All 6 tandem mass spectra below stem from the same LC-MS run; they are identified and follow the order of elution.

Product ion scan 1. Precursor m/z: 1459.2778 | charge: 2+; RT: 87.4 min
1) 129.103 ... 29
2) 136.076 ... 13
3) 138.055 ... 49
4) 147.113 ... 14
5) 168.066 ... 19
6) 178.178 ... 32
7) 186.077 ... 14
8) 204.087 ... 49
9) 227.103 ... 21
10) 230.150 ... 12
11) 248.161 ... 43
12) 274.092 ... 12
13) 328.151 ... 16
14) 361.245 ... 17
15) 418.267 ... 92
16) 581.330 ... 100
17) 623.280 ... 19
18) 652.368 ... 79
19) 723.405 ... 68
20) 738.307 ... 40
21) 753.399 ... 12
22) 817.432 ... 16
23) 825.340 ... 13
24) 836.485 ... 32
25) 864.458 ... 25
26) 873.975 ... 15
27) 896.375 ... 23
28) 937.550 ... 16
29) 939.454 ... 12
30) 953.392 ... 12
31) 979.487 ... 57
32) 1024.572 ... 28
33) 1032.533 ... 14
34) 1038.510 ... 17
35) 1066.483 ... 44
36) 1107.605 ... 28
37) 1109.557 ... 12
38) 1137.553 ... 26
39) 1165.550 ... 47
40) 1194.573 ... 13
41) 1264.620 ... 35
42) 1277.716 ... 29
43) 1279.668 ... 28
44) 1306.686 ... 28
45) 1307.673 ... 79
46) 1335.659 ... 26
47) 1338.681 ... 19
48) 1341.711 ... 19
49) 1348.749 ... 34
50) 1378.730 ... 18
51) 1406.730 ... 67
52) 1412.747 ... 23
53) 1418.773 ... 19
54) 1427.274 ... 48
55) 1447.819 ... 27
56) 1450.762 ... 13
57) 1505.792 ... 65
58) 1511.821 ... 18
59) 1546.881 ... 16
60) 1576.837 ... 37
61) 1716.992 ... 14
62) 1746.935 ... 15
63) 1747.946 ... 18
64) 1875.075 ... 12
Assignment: KLPETGTHDSAGLVVAGLM(+15.99)STLAAYGLTK
Estimated probability: 0.99
Calculated mass: 2916.5267 Da
Share of listed intensity explained: 74%
Observed mass: 2916.541 Da
Residues whose order the peaks leave open: K1-L2, P3-H8, S10-A11, S20-T21
Annotation: 147.113 (y1+), 248.161 (y2+), 361.245 (y3+), 418.267 (y4+), 581.330 (y5+), 652.368 (y6+), 723.405 (y7+), 836.485 (y8+), 1024.572 (y10+), 1341.711 (y13+), 1412.747 (y14+), 1511.821 (y15+), 1338.681 (y27++), 864.458 (b8+), 979.487 (b9+), 1137.553 (b11+), 1194.573 (b12+), 1307.673 (b13+), 1406.730 (b14+), 1505.792 (b15+), 753.399 (b15++), 1576.837 (b16+), 817.432 (b17++), 1746.935 (b18+), 873.975 (b18++), 129.103 (y1-H2O+), 230.150 (y2-H2O+), 1107.605 (y11-CH4SO+), 1277.716 (y13-CH4SO+), 1348.749 (y14-CH4SO+), 1447.819 (y15-CH4SO+), 1546.881 (y16-CH4SO+), 1716.992 (y18-CH4SO+), 1306.686 (y27-CH4SO++), 1032.533 (b21-H2O++), 1109.557 (a11+), 1279.668 (a13+), 1378.730 (a14+), 1427.274 (prec-CH4SO++), 1450.762 (prec-NH3++), 227.103 (internal PE), 328.151 (internal PET), 623.280 (internal PETGTH), 136.076 (imm Y), 1747.946 (b18+ isotope)

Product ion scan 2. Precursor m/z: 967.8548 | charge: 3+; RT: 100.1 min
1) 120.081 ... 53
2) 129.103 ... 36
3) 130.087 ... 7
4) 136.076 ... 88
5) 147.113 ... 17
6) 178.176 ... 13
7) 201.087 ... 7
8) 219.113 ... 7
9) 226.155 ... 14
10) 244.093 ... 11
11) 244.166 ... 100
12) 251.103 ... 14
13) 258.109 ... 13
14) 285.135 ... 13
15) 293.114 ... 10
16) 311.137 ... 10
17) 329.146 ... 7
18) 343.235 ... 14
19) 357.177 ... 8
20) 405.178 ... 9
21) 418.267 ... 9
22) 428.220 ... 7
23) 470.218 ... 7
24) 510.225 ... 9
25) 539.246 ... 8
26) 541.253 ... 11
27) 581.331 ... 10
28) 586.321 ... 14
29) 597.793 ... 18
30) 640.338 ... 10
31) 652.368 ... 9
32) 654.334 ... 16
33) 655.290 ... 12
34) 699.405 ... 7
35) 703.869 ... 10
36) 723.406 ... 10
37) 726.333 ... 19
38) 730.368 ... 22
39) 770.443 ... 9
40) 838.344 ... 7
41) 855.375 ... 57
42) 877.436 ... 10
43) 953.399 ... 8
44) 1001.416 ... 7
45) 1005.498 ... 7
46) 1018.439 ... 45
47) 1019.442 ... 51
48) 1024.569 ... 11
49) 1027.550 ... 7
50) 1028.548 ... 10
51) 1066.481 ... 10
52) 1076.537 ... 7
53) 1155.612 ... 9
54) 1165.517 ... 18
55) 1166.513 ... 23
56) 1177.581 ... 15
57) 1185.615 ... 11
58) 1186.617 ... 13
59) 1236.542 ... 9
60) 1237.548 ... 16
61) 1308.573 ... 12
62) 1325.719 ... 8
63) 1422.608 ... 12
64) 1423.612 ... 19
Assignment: KLPETGTHDSAGLVVAGLMSTLAAYGLTK
Estimated probability: 0.90
Calculated mass: 2900.5317 Da
Share of listed intensity explained: 26%
Observed mass: 2900.543 Da
Residues whose order the peaks leave open: K1-G12, V15-A16, G17-L18, S20-L22, G26-T28
Annotation: 147.113 (y1+), 418.267 (y4+), 581.331 (y5+), 652.368 (y6+), 723.406 (y7+), 1024.569 (y10+), 1155.612 (y11+), 1325.719 (y13+), 597.793 (b12++), 654.334 (b13++), 703.869 (b14++), 129.103 (y1-H2O+), 130.087 (y1-NH3+), 343.235 (y3-H2O+), 136.076 (imm Y)
Likely co-fragmented peptide: HFANANAEYFAADYESAEQALNEVPK (3+), giving 244.166 (y2+), 285.135 (b2+), 470.218 (b4+), 541.253 (b5+), 586.321 (y5+), 699.405 (y6+), 726.333 (b7+), 770.443 (y7+), 855.375 (b8+), 1018.439 (b9+), 1027.550 (y9+), 1165.517 (b10+), 1185.615 (y11+), 1236.542 (b11+), 1422.608 (b13+)

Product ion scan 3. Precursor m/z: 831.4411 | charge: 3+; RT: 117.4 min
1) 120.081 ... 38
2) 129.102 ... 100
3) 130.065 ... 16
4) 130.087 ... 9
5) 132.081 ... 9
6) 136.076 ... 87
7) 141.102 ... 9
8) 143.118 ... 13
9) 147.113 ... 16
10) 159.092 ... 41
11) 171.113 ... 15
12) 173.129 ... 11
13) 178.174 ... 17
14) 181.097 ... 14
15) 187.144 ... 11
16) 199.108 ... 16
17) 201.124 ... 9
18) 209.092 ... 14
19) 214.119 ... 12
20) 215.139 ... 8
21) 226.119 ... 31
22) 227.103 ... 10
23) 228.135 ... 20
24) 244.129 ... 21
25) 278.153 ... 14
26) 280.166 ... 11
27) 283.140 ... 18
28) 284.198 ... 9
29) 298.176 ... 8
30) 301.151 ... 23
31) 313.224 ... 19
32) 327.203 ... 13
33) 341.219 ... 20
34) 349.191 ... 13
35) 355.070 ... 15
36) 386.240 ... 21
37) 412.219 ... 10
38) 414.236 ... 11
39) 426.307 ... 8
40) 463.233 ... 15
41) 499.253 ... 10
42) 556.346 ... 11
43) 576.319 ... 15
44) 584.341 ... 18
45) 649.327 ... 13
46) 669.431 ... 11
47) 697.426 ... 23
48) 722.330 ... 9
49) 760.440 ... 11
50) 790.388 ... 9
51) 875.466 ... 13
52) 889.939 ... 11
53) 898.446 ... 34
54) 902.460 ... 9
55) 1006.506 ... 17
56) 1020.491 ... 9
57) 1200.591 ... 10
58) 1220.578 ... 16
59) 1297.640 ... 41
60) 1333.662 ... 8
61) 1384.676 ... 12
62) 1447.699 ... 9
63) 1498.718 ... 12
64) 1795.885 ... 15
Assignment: DKGIGLIPTVNSPGHMDAILNAMK
Estimated probability: 0.99
Calculated mass: 2491.2927 Da
Share of listed intensity explained: 67%
Observed mass: 2491.301 Da
Residues whose order the peaks leave open: D1-K2, G5-L6, P8-V10, G14-H15
Annotation: 147.113 (y1+), 278.153 (y2+), 349.191 (y3+), 463.233 (y4+), 576.319 (y5+), 760.440 (y7+), 875.466 (y8+), 1006.506 (y9+), 1200.591 (y11+), 1297.640 (y12+), 649.327 (y12++), 1384.676 (y13+), 1498.718 (y14+), 1795.885 (y17+), 898.446 (y17++), 244.129 (b2+), 301.151 (b3+), 414.236 (b4+), 584.341 (b6+), 697.426 (b7+), 902.460 (b18++), 129.102 (y1-H2O+), 130.087 (y1-NH3+), 790.388 (y15-H2O++), 889.939 (y17-NH3++), 226.119 (b2-H2O+), 227.103 (b2-NH3+), 283.140 (b3-H2O+), 199.108 (b4-NH3++), 386.240 (a4+), 556.346 (a6+), 669.431 (a7+), 143.118 (internal GI-CO), 171.113 (internal GI), 173.129 (internal TV-CO), 201.124 (internal TV), 214.119 (internal VN), 228.135 (internal LN), 280.166 (internal PTV-H2O), 284.198 (internal IGL), 298.176 (internal PTV), 341.219 (internal ILN), 412.219 (internal PTVN), 499.253 (internal PTVNS)

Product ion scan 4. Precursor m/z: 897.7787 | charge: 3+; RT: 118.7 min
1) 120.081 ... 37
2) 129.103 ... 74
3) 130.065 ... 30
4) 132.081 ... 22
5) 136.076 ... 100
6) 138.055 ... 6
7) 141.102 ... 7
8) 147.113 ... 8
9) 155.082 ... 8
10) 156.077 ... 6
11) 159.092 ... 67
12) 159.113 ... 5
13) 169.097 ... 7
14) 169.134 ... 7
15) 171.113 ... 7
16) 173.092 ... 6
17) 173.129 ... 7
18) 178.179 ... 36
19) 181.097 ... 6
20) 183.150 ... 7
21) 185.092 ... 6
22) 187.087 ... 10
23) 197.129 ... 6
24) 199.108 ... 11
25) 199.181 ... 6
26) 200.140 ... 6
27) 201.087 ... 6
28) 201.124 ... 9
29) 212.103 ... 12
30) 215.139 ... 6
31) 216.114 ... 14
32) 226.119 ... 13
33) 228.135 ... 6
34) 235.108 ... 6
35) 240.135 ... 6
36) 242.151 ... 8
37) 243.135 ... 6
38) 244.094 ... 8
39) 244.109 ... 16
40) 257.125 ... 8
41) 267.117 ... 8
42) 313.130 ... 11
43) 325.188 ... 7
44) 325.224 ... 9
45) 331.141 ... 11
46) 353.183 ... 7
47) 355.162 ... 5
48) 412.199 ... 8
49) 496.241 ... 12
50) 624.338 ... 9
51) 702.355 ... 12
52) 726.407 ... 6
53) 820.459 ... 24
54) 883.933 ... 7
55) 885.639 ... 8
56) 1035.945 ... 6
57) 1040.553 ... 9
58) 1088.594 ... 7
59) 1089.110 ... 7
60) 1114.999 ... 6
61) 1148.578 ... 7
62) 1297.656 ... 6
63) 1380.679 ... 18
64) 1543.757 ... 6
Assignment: GWSVLQADKYYPNEGYPVKGYEK
Estimated probability: 0.90
Calculated mass: 2690.3017 Da
Share of listed intensity explained: 48%
Observed mass: 2690.314 Da
Residues whose order the peaks leave open: G1-W2, V4-Y10, P12-E14, G15-Y16, P17-V18, G20-E22
Annotation: 147.113 (y1+), 496.241 (y4+), 624.338 (y5+), 820.459 (y7+), 1040.553 (y9+), 1380.679 (y12+), 1543.757 (y13+), 244.109 (b2+), 331.141 (b3+), 1148.578 (b10+), 129.103 (y1-H2O+), 313.130 (b3-H2O+), 412.199 (b4-H2O+), 216.114 (a2+), 325.224 (internal PVK), 136.076 (imm Y), 159.092 (imm W)

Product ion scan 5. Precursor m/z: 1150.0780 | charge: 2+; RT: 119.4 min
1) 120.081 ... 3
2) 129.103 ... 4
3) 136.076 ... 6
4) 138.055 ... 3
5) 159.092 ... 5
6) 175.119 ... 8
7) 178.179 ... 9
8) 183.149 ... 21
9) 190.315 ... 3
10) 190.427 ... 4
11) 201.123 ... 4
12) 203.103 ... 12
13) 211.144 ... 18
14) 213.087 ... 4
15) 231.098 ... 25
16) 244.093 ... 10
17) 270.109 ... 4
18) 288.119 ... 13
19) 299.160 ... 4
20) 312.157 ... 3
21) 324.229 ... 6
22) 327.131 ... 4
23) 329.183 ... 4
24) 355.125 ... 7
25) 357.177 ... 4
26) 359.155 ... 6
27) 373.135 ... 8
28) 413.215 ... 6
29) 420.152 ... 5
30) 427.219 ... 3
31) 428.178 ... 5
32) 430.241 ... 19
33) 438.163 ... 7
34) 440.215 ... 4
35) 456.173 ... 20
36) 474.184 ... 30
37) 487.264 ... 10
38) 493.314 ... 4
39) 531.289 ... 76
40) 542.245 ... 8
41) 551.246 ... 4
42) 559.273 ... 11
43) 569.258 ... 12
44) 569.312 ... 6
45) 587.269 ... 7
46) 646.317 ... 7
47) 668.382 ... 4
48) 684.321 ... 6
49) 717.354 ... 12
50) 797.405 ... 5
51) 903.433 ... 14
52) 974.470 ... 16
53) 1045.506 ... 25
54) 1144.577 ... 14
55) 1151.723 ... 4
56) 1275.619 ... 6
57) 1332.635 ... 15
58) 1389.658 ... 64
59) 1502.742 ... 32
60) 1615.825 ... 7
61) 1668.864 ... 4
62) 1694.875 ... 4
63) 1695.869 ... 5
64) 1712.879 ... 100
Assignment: TEGADIPIIGGMVAAWADTPSAR
Estimated probability: 0.99
Calculated mass: 2298.1314 Da
Share of listed intensity explained: 85%
Observed mass: 2298.141 Da
Residues whose order the peaks leave open: T1-E2, P20-A22
Annotation: 175.119 (y1+), 430.241 (y4+), 531.289 (y5+), 646.317 (y6+), 717.354 (y7+), 903.433 (y8+), 974.470 (y9+), 1045.506 (y10+), 1144.577 (y11+), 1275.619 (y12+), 1332.635 (y13+), 1389.658 (y14+), 1502.742 (y15+), 1615.825 (y16+), 1712.879 (y17+), 231.098 (b2+), 288.119 (b3+), 359.155 (b4+), 474.184 (b5+), 587.269 (b6+), 684.321 (b7+), 797.405 (b8+), 413.215 (y4-NH3+), 1694.875 (y17-H2O+), 1695.869 (y17-NH3+), 213.087 (b2-H2O+), 270.109 (b3-H2O+), 456.173 (b5-H2O+), 569.258 (b6-H2O+), 203.103 (a2+), 559.273 (a6+), 183.149 (internal IP-CO), 211.144 (internal IP), 244.093 (internal GAD), 324.229 (internal IPI), 357.177 (internal GADI), 373.135 (internal EGAD), 569.312 (internal PIIGGM), 159.092 (imm W)

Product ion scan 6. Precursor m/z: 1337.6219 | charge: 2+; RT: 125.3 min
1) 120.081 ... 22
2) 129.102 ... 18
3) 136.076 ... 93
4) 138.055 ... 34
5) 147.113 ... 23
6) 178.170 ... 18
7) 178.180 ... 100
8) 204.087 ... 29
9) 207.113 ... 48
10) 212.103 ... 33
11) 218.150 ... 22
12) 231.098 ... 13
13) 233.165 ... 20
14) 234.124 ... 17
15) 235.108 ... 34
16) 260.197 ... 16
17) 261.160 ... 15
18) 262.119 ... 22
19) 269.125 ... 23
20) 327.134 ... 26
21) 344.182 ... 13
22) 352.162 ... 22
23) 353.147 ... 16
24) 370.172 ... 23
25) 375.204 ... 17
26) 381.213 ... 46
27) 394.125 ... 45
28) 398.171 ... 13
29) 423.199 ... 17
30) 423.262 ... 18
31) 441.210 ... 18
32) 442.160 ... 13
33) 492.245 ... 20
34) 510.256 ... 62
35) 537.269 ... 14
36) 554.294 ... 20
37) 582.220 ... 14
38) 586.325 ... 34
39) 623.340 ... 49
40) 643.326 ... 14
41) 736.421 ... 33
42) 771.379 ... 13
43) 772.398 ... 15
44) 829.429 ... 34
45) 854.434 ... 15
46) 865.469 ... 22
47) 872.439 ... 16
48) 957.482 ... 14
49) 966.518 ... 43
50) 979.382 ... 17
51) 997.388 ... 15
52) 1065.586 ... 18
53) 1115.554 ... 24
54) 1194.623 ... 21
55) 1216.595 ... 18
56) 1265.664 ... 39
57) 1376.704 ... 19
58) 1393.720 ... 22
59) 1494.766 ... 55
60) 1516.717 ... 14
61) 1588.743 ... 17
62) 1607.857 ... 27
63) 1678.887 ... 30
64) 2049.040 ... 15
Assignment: IFNFGTDEYANDATSAQGWYYLK
Estimated probability: 0.99
Calculated mass: 2673.2023 Da
Share of listed intensity explained: 24%
Observed mass: 2673.229 Da
Residues whose order the peaks leave open: I1-F2, F4-A10, N11-A13, S15-A16
Annotation: 147.113 (y1+), 260.197 (y2+), 423.262 (y3+), 586.325 (y4+), 772.398 (y5+), 829.429 (y6+), 957.482 (y7+), 1115.554 (y9+), 1216.595 (y10+), 1516.717 (y13+), 261.160 (b2+), 375.204 (b3+), 129.102 (y1-H2O+), 233.165 (a2+), 120.081 (imm F), 136.076 (imm Y)
Likely co-fragmented peptide: AYYDDPNGTALTQAEVTELIEYAK (2+), giving 218.150 (y2+), 235.108 (b2+), 381.213 (y3+), 398.171 (b3+), 510.256 (y4+), 623.340 (y5+), 736.421 (y6+), 865.469 (y7+), 966.518 (y8+), 997.388 (b9+), 1065.586 (y9+), 1194.623 (y10+), 1265.664 (y11+), 1393.720 (y12+), 1494.766 (y13+), 1607.857 (y14+), 1678.887 (y15+)

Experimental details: Digestion protease: trypsin. The peptide ions were fragmented by HCD; the mass spectrometer was Orbitrap Fusion Lumos.